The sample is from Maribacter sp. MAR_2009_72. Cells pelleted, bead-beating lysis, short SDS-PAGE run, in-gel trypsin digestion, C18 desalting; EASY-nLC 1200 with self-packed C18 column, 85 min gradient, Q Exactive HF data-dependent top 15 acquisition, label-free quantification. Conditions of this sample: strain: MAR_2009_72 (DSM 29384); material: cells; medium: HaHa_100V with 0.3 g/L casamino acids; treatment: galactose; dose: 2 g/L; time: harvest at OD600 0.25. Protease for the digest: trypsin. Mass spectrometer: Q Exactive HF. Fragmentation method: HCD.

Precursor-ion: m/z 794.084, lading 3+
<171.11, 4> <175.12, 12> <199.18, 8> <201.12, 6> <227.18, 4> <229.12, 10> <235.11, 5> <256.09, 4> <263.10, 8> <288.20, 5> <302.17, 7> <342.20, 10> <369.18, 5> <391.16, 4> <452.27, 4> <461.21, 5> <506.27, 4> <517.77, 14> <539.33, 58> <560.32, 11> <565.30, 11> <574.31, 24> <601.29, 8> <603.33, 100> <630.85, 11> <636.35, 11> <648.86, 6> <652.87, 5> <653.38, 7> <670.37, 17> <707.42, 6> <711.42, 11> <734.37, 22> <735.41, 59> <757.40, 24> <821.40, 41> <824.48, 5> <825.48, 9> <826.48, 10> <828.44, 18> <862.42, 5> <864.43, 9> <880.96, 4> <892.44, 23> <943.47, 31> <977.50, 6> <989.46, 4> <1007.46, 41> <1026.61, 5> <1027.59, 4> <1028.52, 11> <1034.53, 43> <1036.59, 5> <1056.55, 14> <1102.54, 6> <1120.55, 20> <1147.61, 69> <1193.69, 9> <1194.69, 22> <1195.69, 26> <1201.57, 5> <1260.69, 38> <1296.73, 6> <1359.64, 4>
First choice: GITNLHVPSDIIIDASMPAM[Oxidation]IR (prob. 99%)
PTMs: oxidation on M20
Calculated monoisotopic mass: 2379.2290 Da
Cleavages seen: 14 of 21
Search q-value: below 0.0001
Precursor neutral mass: 2379.230 Da
Ion assignments:
* 603.33 = y5
* 1147.61 = b11
* 735.41 = b7
* 539.33 = y5-CH4SO
* 1034.53 = b10
* 821.40 = y7
* 1007.46 = y9
* 1260.69 = b12
* 943.47 = y9-CH4SO
* 757.40 = y7-CH4SO
* 574.31 = b11^2
* 892.44 = y8
* 734.37 = y6
* 1120.55 = y10
* 828.44 = y8-CH4SO
* 670.37 = y6-CH4SO
* 517.77 = b10^2
* 1056.55 = y10-CH4SO
* 175.12 = y1
* 630.85 = b12^2
* 565.30 = b11-H2O^2
* 636.35 = b6
* 229.12 = internal-DI
* 342.20 = internal-DII
* 199.18 = internal-II-CO
* 302.17 = y5^2
* 201.12 = internal-DI-CO
* 707.42 = a7
* 1102.54 = y10-H2O
* 288.20 = y2
* 369.18 = b4-NH3
* 227.18 = internal-II
* 506.27 = y4
* 171.11 = b2